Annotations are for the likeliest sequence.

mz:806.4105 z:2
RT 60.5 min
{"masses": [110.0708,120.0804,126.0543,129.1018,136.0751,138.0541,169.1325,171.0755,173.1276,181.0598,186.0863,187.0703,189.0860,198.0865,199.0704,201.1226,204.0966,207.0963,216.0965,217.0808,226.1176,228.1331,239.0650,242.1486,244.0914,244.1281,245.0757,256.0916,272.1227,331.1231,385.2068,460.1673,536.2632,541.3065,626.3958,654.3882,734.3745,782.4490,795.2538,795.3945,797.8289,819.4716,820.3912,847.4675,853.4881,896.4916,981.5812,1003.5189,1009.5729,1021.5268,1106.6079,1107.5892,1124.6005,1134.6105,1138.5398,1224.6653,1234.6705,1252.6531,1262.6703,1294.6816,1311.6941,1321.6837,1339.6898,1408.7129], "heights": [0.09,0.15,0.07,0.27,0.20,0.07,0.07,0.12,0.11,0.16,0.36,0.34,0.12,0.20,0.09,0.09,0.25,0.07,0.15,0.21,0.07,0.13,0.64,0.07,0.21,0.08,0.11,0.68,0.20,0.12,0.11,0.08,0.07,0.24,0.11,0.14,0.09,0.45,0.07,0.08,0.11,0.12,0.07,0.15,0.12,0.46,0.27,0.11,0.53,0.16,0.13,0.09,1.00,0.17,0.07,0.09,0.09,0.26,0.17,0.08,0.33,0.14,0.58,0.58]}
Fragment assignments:
186.0863  b2
187.0703  y2-NH3
198.0865  int(SAG-H2O)
204.0966  y2
216.0965  int(SAG)
226.1176  int(GAP)
242.1486  int(GLA)
256.0916  b3-NH3
1107.5892  y12-NH3
1124.6005  y12
1252.6531  y14
1311.6941  b15
1321.6837  y15-H2O
1339.6898  y15
1408.7129  b16
Leading candidate: NASSAGRLQGLAGGAPGQ
Match confidence: less likely, 30%

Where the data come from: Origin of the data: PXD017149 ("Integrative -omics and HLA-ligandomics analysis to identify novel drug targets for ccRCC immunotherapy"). Source species: Homo sapiens. The sample: material: tumor tissue; clinical group: clear cell renal cell carcinoma; extract: HLA class II peptides (Tü39 and L243 immunoprecipitation). The workflow contained no protease digestion step. Instrument: LTQ Orbitrap (fragmentation by HCD).